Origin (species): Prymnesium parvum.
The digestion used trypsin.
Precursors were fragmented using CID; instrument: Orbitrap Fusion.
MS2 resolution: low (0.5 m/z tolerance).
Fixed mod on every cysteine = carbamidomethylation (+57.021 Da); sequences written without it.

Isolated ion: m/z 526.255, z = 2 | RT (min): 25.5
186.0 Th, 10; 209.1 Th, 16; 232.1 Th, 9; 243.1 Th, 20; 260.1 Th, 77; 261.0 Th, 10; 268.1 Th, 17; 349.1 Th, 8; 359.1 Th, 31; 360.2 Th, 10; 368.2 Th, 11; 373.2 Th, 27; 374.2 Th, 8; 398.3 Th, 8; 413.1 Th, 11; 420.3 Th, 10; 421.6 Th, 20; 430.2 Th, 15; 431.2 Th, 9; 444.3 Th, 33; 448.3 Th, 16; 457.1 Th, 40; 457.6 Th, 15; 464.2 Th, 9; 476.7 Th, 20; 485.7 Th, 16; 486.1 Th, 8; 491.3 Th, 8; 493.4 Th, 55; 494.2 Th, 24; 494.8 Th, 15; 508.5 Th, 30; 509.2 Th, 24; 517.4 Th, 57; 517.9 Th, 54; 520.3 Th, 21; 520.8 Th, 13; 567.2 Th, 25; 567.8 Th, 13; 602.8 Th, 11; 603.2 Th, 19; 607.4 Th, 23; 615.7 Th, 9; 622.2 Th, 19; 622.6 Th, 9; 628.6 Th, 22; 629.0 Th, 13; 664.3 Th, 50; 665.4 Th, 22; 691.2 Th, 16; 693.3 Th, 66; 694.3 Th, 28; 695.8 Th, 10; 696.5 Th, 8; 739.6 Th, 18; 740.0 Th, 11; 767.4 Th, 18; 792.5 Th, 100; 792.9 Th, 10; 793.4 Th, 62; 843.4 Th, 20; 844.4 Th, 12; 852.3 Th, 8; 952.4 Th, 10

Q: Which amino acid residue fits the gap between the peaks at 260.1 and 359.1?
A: Gap 99.0: valine (V), residue mass 99.1.

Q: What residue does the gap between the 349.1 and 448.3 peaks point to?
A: A residue mass of 99.1, that of valine (V), matches the observed gap of 99.2.

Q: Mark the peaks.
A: [(349.1, "y3 +SDK"), (448.3, "y4 +V"), (268.1, "y5^2+ +S"), (622.2, "y6 +S"), (693.3, "y7 +A"), (792.5, "y8 +V"), (952.4, "y9 +C"), (476.7, "y9^2+"), (260.1, "b2 +VC"), (359.1, "b3 +V"), (430.2, "b4 +A"), (232.1, "a2"), (360.2, "b3 M+1"), (694.3, "y7 M+1")]

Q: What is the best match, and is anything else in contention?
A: VCVASSVSDK
Estimated confidence: secure, 99%